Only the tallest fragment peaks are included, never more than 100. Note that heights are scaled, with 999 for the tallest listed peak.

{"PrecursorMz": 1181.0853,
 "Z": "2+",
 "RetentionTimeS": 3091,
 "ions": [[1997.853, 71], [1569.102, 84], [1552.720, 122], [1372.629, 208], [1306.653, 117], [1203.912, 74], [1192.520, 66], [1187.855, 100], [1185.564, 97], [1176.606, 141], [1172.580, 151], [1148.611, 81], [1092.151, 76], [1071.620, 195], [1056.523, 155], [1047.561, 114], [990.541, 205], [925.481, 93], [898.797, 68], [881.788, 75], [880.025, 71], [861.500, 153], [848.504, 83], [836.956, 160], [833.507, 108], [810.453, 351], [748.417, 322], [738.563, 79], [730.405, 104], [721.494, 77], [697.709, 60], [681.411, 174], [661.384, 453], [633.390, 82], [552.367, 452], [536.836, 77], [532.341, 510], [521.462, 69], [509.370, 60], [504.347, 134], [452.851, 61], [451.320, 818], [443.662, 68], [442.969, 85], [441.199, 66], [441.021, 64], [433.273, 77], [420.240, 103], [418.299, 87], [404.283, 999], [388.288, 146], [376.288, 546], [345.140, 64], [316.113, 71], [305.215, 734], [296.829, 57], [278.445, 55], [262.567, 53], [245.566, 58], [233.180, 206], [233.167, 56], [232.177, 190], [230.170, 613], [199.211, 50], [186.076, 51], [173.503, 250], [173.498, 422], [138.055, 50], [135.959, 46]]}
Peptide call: [TMTpro]-VQESLEGEEMDEETK[TMTpro] (0.99)
Precursor mass error: +0.4 ppm
Share of listed intensity explained: 59%
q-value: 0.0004
From protein: Zinc finger FYVE domain-containing protein 1 (Zfyve1, D4A3T4)
Location: 126-140
Precursor neutral mass: 2360.156 Da
Peak assignments: cleaved tag (305.22), int(EGE) (316.11), int(QES) (345.14), a(1) (376.29), b(1) (404.28), y(1) (451.32), a(2) (504.35), b(2) (532.34), y(2) (552.37), a(3) (633.39), b(3) (661.38), y(3) (681.41), b(4)-H2O (730.41), b(4) (748.42), y(4) (810.45), a(5) (833.51), b(5) (861.50), y(5) (925.48), b(6) (990.54), b(7) (1047.56), y(6) (1056.52), a(8) (1148.61), parent-NH3 2+ (1172.58), b(8) (1176.61), y(7) (1185.56)

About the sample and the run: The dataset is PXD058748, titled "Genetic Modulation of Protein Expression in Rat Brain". The material is from Rattus norvegicus. Experimental condition: material: whole brain. Digestion of the proteins employed trypsin. For these measurements the instrument was Orbitrap Fusion and fragmentation was done by HCD.